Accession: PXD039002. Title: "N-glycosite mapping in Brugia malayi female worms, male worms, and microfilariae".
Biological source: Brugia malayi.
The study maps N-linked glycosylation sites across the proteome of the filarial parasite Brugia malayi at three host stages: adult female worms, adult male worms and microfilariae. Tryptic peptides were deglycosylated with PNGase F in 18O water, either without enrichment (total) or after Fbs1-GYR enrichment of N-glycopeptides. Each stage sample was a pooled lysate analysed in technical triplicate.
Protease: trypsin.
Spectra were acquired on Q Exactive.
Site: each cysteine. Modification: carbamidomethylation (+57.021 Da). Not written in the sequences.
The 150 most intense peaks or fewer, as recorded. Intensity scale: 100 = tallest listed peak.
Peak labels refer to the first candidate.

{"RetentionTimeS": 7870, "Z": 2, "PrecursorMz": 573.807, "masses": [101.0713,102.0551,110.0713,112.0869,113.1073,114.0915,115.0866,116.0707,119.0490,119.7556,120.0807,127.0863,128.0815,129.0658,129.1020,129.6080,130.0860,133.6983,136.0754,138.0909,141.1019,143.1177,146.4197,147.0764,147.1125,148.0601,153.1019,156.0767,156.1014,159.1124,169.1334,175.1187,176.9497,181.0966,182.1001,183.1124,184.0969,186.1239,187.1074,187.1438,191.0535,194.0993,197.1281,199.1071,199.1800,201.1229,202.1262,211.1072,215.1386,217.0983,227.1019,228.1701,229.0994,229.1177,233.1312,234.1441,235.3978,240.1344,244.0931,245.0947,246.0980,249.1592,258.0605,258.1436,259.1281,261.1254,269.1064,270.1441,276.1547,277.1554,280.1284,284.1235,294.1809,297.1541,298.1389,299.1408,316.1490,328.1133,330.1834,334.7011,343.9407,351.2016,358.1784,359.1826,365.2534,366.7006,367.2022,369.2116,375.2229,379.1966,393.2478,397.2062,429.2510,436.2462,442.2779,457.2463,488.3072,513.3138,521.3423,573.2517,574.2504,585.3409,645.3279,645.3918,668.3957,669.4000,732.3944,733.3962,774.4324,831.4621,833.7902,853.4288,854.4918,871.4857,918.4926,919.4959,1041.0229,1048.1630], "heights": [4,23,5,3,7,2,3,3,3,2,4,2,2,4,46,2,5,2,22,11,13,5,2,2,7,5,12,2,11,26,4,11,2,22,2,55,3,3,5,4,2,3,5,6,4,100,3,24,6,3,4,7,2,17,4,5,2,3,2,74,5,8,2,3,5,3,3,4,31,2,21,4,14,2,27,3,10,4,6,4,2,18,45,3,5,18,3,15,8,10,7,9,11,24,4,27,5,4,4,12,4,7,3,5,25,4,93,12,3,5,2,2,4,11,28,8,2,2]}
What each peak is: 201.1229 = a2+ | 732.3944 = y6+ | 358.1784 = PM(+15.99)I internal | 276.1547 = y2+ | 918.4926 = y8+ | 457.2463 = VPM(+15.99)I internal | 298.1389 = b3-H2O+ | 668.3957 = y6-CH4SO+ | 211.1072 = b2-H2O+ | 102.0551 = a1+ | 366.7006 = y6++ | 229.1177 = b2+ | 733.3962 = y6+ isotope | 316.1490 = b3+ | 397.2062 = b4-H2O+ | 919.4959 = y8+ isotope | 375.2229 = y3+ | 585.3409 = PM(+15.99)IVK internal | 831.4621 = y7+ | 488.3072 = y4+ | 148.0601 = y1+ | 259.1281 = y2-NH3+ | 854.4918 = y8-CH4SO+ | 334.7011 = y6-CH4SO++ | 669.4000 = y6-CH4SO+ isotope | 367.2022 = y6++ isotope | 258.1436 = y2-H2O+ | 202.1262 = a2+ isotope | 359.1826 = PM(+15.99)I internal isotope | 299.1408 = b3-H2O+ isotope | 277.1554 = y2+ isotope
Leading candidate: EVSVPM(+15.99)IVKE
Reliability: confident
Modified residues: oxidation on M6 | Formula: C50H87N11O17S | Explained intensity: 45%